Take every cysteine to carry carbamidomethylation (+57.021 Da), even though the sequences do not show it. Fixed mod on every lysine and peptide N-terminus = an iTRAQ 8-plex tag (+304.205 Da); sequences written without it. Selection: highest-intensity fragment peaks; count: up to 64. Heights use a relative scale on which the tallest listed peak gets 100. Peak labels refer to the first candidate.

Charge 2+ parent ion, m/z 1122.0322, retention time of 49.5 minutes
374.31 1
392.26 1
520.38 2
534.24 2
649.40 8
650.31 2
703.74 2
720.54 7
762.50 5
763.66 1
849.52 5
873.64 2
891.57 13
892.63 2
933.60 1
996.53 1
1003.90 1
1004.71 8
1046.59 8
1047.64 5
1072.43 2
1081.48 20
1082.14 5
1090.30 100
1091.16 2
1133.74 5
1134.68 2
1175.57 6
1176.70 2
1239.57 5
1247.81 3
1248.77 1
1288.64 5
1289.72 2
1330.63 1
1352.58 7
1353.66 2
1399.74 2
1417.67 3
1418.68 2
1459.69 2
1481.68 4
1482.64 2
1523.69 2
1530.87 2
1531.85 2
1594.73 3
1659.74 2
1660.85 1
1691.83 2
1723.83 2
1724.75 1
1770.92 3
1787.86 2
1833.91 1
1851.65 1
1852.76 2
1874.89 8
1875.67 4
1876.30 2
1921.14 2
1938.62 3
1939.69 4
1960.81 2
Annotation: y(3) 374.31; y(4) 534.24; y(6) 720.54; y(7) 849.52; y(10) 1239.57; y(11) 1352.58; y(12) 1481.68; y(13) 1594.73; y(14) 1723.83; b(3) 649.40; b(4) 762.50; b(5) 891.57; b(6) 1004.71; b(7) 1133.74; b(8) 1247.81; b(13)-NH3 1852.76; b(3)+i 650.31; b(4)+i 763.66; b(5)+i 892.63; b(7)+i 1134.68; b(8)+i 1248.77; y(11)+i 1353.66; y(12)+i 1482.64; y(14)+i 1724.75
Proposed peptide: SQELELENM[+15.9949]ESVCQAR, 99%
Modified residues: oxidation on M9
Elemental formula: C83[13C]7H151N26[15N]O35S2
Calculated mass: 2242.0513 Da
Bonds covered: 11 of 15
From protein: Nesprin-2 (Syne2, A0A8I5ZNW6)
Location: 1924-1939
Precursor neutral mass: 2242.050 Da
Order not fixed by the main ion series: S1-Q2, S11-V12, Q14-R16

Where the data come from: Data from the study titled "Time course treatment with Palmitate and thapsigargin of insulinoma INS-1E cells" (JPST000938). Species of origin: Rattus rattus. Recorded for this sample: material: INS-1E insulinoma cells; strain: INS-1E. Protease for the digest: trypsin. Instrument: LTQ Orbitrap Velos (fragmentation by CID). Fragments were measured at unit resolution, so match them within 0.5 m/z.